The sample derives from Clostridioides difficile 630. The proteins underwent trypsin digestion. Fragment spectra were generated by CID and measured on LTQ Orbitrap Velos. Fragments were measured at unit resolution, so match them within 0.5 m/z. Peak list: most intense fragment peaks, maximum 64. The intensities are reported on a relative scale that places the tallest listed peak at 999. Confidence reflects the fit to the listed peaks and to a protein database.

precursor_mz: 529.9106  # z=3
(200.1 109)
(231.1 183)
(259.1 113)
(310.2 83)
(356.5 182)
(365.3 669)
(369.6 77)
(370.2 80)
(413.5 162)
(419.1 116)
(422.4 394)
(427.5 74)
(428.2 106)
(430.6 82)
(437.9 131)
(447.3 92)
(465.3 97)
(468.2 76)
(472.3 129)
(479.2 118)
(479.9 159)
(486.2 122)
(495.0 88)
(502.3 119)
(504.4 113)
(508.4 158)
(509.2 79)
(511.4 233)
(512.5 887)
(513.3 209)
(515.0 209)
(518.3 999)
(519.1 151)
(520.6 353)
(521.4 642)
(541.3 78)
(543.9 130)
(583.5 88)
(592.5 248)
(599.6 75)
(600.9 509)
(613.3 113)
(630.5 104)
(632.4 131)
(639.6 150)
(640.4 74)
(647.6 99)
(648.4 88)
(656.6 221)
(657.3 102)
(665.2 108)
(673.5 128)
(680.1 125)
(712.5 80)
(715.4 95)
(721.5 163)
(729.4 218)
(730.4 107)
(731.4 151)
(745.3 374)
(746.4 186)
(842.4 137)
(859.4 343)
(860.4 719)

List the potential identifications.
{"(-17.03)-QFENKDNPNAHYK": 0.99}

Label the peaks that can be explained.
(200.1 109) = ?
(231.1 183) = a2
(259.1 113) = b2
(310.2 83) = y2
(356.5 182) = ?
(365.3 669) = y6++
(369.6 77) = ?
(370.2 80) = b3-H2O
(413.5 162) = ?
(419.1 116) = ?
(422.4 394) = y7++
(427.5 74) = ?
(428.2 106) = ?
(430.6 82) = ?
(437.9 131) = ?
(447.3 92) = y3
(465.3 97) = ?
(468.2 76) = ?
(472.3 129) = ?
(479.2 118) = ?
(479.9 159) = y8++
(486.2 122) = ?
(495.0 88) = ?
(502.3 119) = b4
(504.4 113) = ?
(508.4 158) = ?
(509.2 79) = ?
(511.4 233) = ?
(512.5 887) = ?
(513.3 209) = ?
(515.0 209) = ?
(518.3 999) = y4
(519.1 151) = ?
(520.6 353) = ?
(521.4 642) = ?
(541.3 78) = ?
(543.9 130) = y9++
(583.5 88) = ?
(592.5 248) = ?
(599.6 75) = ?
(600.9 509) = y10++
(613.3 113) = b5-NH3
(630.5 104) = ?
(632.4 131) = y5
(639.6 150) = ?
(640.4 74) = ?
(647.6 99) = ?
(648.4 88) = ?
(656.6 221) = ?
(657.3 102) = ?
(665.2 108) = ?
(673.5 128) = ?
(680.1 125) = ?
(712.5 80) = ?
(715.4 95) = ?
(721.5 163) = b12++
(729.4 218) = y6
(730.4 107) = y6 13C
(731.4 151) = ?
(745.3 374) = b6
(746.4 186) = b6 13C
(842.4 137) = ?
(859.4 343) = b7
(860.4 719) = ?

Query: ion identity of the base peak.
The peak at m/z 518.3 is assigned to y4, which represents the last 4 residues (AHYK), charge 1+.

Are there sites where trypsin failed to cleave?
The enzyme failed to cut after K5, giving a count of 1.